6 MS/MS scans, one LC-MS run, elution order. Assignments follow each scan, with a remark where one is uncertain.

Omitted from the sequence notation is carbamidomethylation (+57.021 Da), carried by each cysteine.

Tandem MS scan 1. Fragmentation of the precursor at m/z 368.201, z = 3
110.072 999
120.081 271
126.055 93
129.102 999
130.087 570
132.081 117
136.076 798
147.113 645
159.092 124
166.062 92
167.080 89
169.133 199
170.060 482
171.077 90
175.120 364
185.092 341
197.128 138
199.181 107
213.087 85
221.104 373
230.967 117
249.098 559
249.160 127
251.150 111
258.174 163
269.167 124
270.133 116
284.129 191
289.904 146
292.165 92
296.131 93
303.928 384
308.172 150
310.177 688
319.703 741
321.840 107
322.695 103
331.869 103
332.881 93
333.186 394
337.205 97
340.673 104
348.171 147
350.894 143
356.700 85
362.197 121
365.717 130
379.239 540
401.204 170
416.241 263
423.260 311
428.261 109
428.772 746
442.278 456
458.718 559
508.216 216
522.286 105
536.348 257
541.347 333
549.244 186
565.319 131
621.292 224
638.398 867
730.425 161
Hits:
- ST(-h2o)TTGHLIYK [40%]
- S(-h2o)TTTGHLIYK [30%]
- STT(-h2o)TGHLIYK [20%]
Too few site-determining ions to place the modification firmly.
Marked peaks (top candidate):
110.072 999 imm H
120.081 271 unassigned
126.055 93 unassigned
129.102 999 y1-H2O
130.087 570 y1-NH3
132.081 117 unassigned
136.076 798 imm Y
147.113 645 y1
159.092 124 unassigned
166.062 92 unassigned
167.080 89 unassigned
169.133 199 unassigned
170.060 482 unassigned
171.077 90 b2
175.120 364 unassigned
185.092 341 unassigned
197.128 138 unassigned
199.181 107 unassigned
213.087 85 unassigned
221.104 373 unassigned
230.967 117 unassigned
249.098 559 unassigned
249.160 127 unassigned
251.150 111 unassigned
258.174 163 unassigned
269.167 124 unassigned
270.133 116 unassigned
284.129 191 b6++
289.904 146 unassigned
292.165 92 y2-H2O
296.131 93 unassigned
303.928 384 unassigned
308.172 150 int GHL
310.177 688 y2
319.703 741 unassigned
321.840 107 unassigned
322.695 103 unassigned
331.869 103 unassigned
332.881 93 unassigned
333.186 394 unassigned
337.205 97 y5++
340.673 104 b7++
348.171 147 unassigned
350.894 143 unassigned
356.700 85 unassigned
362.197 121 precursor-H2O+++
365.717 130 y6++
379.239 540 unassigned
401.204 170 unassigned
416.241 263 y7++
423.260 311 y3
428.261 109 unassigned
428.772 746 unassigned
442.278 456 unassigned
458.718 559 unassigned
508.216 216 unassigned
522.286 105 unassigned
536.348 257 y4
541.347 333 unassigned
549.244 186 b6-H2O
565.319 131 unassigned
621.292 224 unassigned
638.398 867 unassigned
730.425 161 y6

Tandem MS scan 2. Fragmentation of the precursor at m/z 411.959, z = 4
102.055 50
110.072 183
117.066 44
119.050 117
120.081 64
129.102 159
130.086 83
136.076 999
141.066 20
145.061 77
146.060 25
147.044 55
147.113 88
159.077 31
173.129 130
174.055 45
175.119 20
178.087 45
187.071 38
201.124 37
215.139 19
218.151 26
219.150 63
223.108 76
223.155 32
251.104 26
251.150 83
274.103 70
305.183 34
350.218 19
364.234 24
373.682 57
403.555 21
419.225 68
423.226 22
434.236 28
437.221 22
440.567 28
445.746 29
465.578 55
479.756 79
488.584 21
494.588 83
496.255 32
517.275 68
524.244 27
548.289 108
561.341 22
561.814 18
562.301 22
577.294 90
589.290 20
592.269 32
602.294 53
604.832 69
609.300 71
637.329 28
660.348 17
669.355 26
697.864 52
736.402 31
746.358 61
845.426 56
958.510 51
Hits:
- YSGELHLVHW(kyn)NSAK [90%]
Modified residues: oxidation to kynurenine on W10
Elemental formula: C74H109N21O22
Cleavages seen: 13 of 13
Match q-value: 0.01
Residues the ladder does not order: none
Marked peaks:
102.055 50 imm E
110.072 183 imm H
117.066 44 int SG-CO
119.050 117 unassigned
120.081 64 unassigned
129.102 159 y1-H2O
130.086 83 y1-NH3
136.076 999 imm Y
141.066 20 int SA-H2O
145.061 77 int SG
146.060 25 unassigned
147.044 55 unassigned
147.113 88 y1
159.077 31 int SA
173.129 130 unassigned
174.055 45 unassigned
175.119 20 unassigned
178.087 45 unassigned
187.071 38 int GE
201.124 37 y2-NH3
215.139 19 unassigned
218.151 26 y2
219.150 63 unassigned
223.108 76 a2
223.155 32 int LH-CO
251.104 26 b2
251.150 83 int LH
274.103 70 int SGE
305.183 34 y3
350.218 19 int HLV
364.234 24 int LHL
373.682 57 y6++
403.555 21 y10+++
419.225 68 y4
423.226 22 unassigned
434.236 28 unassigned
437.221 22 unassigned
440.567 28 unassigned
445.746 29 unassigned
465.578 55 y12+++
479.756 79 y8++
488.584 21 unassigned
494.588 83 y13+++
496.255 32 unassigned
517.275 68 unassigned
524.244 27 unassigned
548.289 108 y9++
561.341 22 unassigned
561.814 18 unassigned
562.301 22 unassigned
577.294 90 unassigned
589.290 20 unassigned
592.269 32 y5-NH3
602.294 53 unassigned
604.832 69 y10++
609.300 71 y5
637.329 28 unassigned
660.348 17 y11-H2O++
669.355 26 y11++
697.864 52 y12++
736.402 31 unassigned
746.358 61 y6
845.426 56 y7
958.510 51 y8

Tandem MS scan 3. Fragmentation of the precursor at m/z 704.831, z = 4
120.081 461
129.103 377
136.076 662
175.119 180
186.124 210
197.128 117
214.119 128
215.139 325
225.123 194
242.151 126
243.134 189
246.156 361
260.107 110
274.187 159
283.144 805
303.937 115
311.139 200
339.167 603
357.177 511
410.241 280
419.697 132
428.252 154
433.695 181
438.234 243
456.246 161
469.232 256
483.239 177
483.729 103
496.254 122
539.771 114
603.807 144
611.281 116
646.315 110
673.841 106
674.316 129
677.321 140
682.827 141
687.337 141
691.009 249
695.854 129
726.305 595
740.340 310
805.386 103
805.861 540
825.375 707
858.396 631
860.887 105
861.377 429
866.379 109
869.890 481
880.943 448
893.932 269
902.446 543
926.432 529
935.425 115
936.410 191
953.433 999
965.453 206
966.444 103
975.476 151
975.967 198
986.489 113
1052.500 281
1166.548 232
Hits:
- KKN(deam)GNYCVLQMDQSYKPDENEVR [80%]
- KKNGN(deam)YCVLQMDQSYKPDENEVR [20%]
Too few site-determining ions to place the modification firmly.
Protein: Bifunctional purine biosynthesis protein ATIC (Atic, Q9CWJ9)
Location: 357-379
Taxon: Mus musculus
Marked peaks (top candidate):
120.081 461 unassigned
129.103 377 b2++
136.076 662 imm Y
175.119 180 y1
186.124 210 unassigned
197.128 117 unassigned
214.119 128 unassigned
215.139 325 unassigned
225.123 194 unassigned
242.151 126 unassigned
243.134 189 unassigned
246.156 361 unassigned
260.107 110 unassigned
274.187 159 y2
283.144 805 unassigned
303.937 115 unassigned
311.139 200 unassigned
339.167 603 unassigned
357.177 511 unassigned
410.241 280 unassigned
419.697 132 unassigned
428.252 154 unassigned
433.695 181 b7++
438.234 243 unassigned
456.246 161 unassigned
469.232 256 unassigned
483.239 177 unassigned
483.729 103 unassigned
496.254 122 unassigned
539.771 114 b9++
603.807 144 b10++
611.281 116 unassigned
646.315 110 y5
673.841 106 unassigned
674.316 129 y11-NH3++
677.321 140 unassigned
682.827 141 y11++
687.337 141 unassigned
691.009 249 unassigned
695.854 129 unassigned
726.305 595 unassigned
740.340 310 y12++
805.386 103 unassigned
805.861 540 y13++
825.375 707 b14-H2O++
858.396 631 y7
860.887 105 y14-H2O++
861.377 429 y14-NH3++
866.379 109 b7
869.890 481 y14++
880.943 448 unassigned
893.932 269 unassigned
902.446 543 unassigned
926.432 529 y15++
935.425 115 unassigned
936.410 191 unassigned
953.433 999 unassigned
965.453 206 b8
966.444 103 unassigned
975.476 151 unassigned
975.967 198 y16++
986.489 113 y8
1052.500 281 unassigned
1166.548 232 unassigned

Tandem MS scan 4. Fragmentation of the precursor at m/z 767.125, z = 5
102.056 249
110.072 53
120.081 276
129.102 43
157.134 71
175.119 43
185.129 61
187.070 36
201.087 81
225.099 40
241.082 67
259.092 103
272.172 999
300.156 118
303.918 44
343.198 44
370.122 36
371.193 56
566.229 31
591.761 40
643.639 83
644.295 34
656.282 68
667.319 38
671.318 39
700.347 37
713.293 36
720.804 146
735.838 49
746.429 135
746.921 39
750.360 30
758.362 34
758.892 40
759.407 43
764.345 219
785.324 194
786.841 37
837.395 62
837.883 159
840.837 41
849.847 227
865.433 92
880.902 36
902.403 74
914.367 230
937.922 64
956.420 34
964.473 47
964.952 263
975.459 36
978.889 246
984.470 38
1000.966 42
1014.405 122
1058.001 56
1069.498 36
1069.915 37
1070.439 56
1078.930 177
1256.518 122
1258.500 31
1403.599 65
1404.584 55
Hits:
- HSSVQGREN(deam)GEEEEEEEAEFGEEDLFHQQGDPR picked at isotope +1 [85%]
- HSSVQ(deam)GRENGEEEEEEEAEFGEEDLFHQQGDPR picked at isotope +1 [5%]
Modified residues: deamidation on N9
Elemental formula: C157H228N46O67
Cleavages seen: 17 of 32
Protein: Lamin-B2 (Lmnb2, P21619)
Location: 555-587
Taxon: Mus musculus
Residues the ladder does not order: H1-S2, S3-E11, E23-L25, H27-D31
Marked peaks (top candidate):
102.056 249 imm E
110.072 53 imm H
120.081 276 imm F
129.102 43 unassigned
157.134 71 unassigned
175.119 43 y1
185.129 61 unassigned
187.070 36 int GE
201.087 81 int EA
225.099 40 b2
241.082 67 int EE-H2O
259.092 103 int EE
272.172 999 y2
300.156 118 unassigned
303.918 44 unassigned
343.198 44 unassigned
370.122 36 unassigned
371.193 56 unassigned
566.229 31 unassigned
591.761 40 b11++
643.639 83 unassigned
644.295 34 unassigned
656.282 68 b12++
667.319 38 unassigned
671.318 39 y11++
700.347 37 unassigned
713.293 36 unassigned
720.804 146 b13++
735.838 49 y12++
746.429 135 unassigned
746.921 39 unassigned
750.360 30 unassigned
758.362 34 unassigned
758.892 40 unassigned
759.407 43 unassigned
764.345 219 y13++
785.324 194 b14++
786.841 37 unassigned
837.395 62 y7
837.883 159 y14++
840.837 41 b15-H2O++
849.847 227 b15++
865.433 92 unassigned
880.902 36 unassigned
902.403 74 y15++
914.367 230 b16++
937.922 64 y16++
956.420 34 unassigned
964.473 47 unassigned
964.952 263 unassigned
975.459 36 unassigned
978.889 246 b17++
984.470 38 y8
1000.966 42 unassigned
1014.405 122 b18++
1058.001 56 unassigned
1069.498 36 unassigned
1069.915 37 b19-H2O++
1070.439 56 unassigned
1078.930 177 b19++
1256.518 122 unassigned
1258.500 31 unassigned
1403.599 65 unassigned
1404.584 55 unassigned

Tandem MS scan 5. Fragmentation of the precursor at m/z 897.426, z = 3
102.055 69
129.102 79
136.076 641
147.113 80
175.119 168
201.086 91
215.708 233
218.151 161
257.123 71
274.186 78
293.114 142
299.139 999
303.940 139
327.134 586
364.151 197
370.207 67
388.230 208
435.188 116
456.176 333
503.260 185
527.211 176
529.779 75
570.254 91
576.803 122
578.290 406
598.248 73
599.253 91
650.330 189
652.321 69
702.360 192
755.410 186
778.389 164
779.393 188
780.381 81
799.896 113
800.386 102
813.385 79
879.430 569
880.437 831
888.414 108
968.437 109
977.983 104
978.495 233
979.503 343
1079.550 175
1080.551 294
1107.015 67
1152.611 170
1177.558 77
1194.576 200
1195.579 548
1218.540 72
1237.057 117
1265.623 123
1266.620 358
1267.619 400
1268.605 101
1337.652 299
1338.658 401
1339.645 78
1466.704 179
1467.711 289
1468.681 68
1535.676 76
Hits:
- LRQLEDERN(deam)SLQDQLDEEMEAK [80%]
Marked peaks:
102.055 69 imm E
129.102 79 y1-H2O
136.076 641 unassigned
147.113 80 y1
175.119 168 unassigned
201.086 91 unassigned
215.708 233 unassigned
218.151 161 y2
257.123 71 unassigned
274.186 78 unassigned
293.114 142 unassigned
299.139 999 unassigned
303.940 139 unassigned
327.134 586 unassigned
364.151 197 unassigned
370.207 67 unassigned
388.230 208 unassigned
435.188 116 unassigned
456.176 333 unassigned
503.260 185 unassigned
527.211 176 unassigned
529.779 75 unassigned
570.254 91 unassigned
576.803 122 unassigned
578.290 406 b9++
598.248 73 unassigned
599.253 91 unassigned
650.330 189 unassigned
652.321 69 unassigned
702.360 192 unassigned
755.410 186 b6
778.389 164 unassigned
779.393 188 unassigned
780.381 81 unassigned
799.896 113 b13++
800.386 102 unassigned
813.385 79 unassigned
879.430 569 unassigned
880.437 831 unassigned
888.414 108 unassigned
968.437 109 y16++
977.983 104 b16++
978.495 233 unassigned
979.503 343 unassigned
1079.550 175 unassigned
1080.551 294 unassigned
1107.015 67 b18++
1152.611 170 unassigned
1177.558 77 unassigned
1194.576 200 unassigned
1195.579 548 unassigned
1218.540 72 unassigned
1237.057 117 b20++
1265.623 123 unassigned
1266.620 358 unassigned
1267.619 400 unassigned
1268.605 101 unassigned
1337.652 299 unassigned
1338.658 401 b11-NH3
1339.645 78 unassigned
1466.704 179 b12-NH3
1467.711 289 b12-NH3 iso1
1468.681 68 unassigned
1535.676 76 y13

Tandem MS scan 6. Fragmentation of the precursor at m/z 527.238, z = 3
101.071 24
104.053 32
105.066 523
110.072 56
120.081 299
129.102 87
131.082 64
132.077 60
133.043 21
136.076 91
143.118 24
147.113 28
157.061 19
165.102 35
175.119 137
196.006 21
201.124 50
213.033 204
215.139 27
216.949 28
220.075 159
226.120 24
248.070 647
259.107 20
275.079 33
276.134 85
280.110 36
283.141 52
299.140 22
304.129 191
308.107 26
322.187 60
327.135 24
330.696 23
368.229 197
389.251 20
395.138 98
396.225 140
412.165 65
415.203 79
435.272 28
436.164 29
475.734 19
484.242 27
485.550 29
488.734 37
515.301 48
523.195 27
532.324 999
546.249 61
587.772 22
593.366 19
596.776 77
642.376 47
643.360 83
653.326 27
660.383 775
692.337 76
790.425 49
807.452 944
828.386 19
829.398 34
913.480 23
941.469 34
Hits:
- NCLTN(deam)FHGMDLTR [90%]
Modified residues: deamidation on N5
Elemental formula: C65H102N20O22S2
Cleavages seen: 8 of 12
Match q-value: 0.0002
Residues the ladder does not order: N1-C2, G8-D10, L11-T12
Marked peaks:
101.071 24 unassigned
104.053 32 imm M
105.066 523 unassigned
110.072 56 imm H
120.081 299 imm F
129.102 87 unassigned
131.082 64 unassigned
132.077 60 unassigned
133.043 21 imm C(cam)
136.076 91 unassigned
143.118 24 unassigned
147.113 28 unassigned
157.061 19 unassigned
165.102 35 unassigned
175.119 137 y1
196.006 21 unassigned
201.124 50 unassigned
213.033 204 unassigned
215.139 27 unassigned
216.949 28 unassigned
220.075 159 unassigned
226.120 24 unassigned
248.070 647 unassigned
259.107 20 unassigned
275.079 33 b2
276.134 85 unassigned
280.110 36 unassigned
283.141 52 unassigned
299.140 22 unassigned
304.129 191 unassigned
308.107 26 unassigned
322.187 60 unassigned
327.135 24 unassigned
330.696 23 unassigned
368.229 197 unassigned
389.251 20 y3
395.138 98 unassigned
396.225 140 unassigned
412.165 65 unassigned
415.203 79 y7++
435.272 28 unassigned
436.164 29 unassigned
475.734 19 unassigned
484.242 27 unassigned
485.550 29 unassigned
488.734 37 y8++
515.301 48 unassigned
523.195 27 unassigned
532.324 999 unassigned
546.249 61 y9++
587.772 22 y10-H2O++
593.366 19 unassigned
596.776 77 y10++
642.376 47 unassigned
643.360 83 unassigned
653.326 27 y11++
660.383 775 unassigned
692.337 76 y6
790.425 49 unassigned
807.452 944 unassigned
828.386 19 unassigned
829.398 34 y7
913.480 23 unassigned
941.469 34 unassigned

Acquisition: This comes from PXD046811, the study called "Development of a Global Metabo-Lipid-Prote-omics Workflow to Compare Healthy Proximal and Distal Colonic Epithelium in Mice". In terms of species, the sample is from Mus musculus. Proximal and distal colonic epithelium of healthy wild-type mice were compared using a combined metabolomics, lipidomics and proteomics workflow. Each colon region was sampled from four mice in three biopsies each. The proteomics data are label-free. Experimental condition: genotype: wild type; health: healthy. The protein sample was treated with trypsin for digestion. The mass spectrometer used was Q Exactive HF-X, with HCD as the fragmentation method.